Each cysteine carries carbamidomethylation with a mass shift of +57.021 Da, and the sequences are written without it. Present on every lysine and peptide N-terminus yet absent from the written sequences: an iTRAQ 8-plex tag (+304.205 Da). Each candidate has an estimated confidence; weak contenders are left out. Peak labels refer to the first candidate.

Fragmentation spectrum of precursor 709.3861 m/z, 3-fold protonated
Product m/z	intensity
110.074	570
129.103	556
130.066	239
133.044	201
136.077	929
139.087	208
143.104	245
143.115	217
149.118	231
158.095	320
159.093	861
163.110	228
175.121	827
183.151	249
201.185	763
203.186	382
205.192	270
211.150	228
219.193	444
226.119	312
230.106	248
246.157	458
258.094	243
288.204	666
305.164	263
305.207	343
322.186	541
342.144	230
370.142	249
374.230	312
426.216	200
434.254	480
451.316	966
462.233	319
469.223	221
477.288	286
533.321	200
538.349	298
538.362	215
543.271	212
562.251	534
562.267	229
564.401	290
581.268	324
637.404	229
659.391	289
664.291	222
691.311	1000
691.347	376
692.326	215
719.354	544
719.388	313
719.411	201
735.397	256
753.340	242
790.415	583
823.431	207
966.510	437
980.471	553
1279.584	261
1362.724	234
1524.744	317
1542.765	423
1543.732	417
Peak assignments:
- y1 +K, 451.316
- y2 +S, 538.349
- b1 +E, 434.254
- b2 +V, 533.321
- b4 +GE, 719.388
- b5 +A, 790.415
- imm. C(cam), 133.044
ID: EVGEALCTDPLVSK
Match confidence: 0.90
Mods: only the fixed ones
Formula: C78[13C]14H156N22[15N]2O30S
Precursor error: -8.7 ppm
Protein: Succinate-semialdehyde dehydrogenase (ALDH5A1, A0ABI7ZDB1)
Position in protein: 254-267
Neutral mass: 2125.136 Da
Residues whose order the peaks leave open: G3-E4, L6-V12

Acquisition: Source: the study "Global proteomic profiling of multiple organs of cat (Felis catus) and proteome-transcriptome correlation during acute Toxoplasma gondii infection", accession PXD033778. Sample: Felis catus. The protein sample was treated with trypsin for digestion. The spectra were recorded on TripleTOF 5600.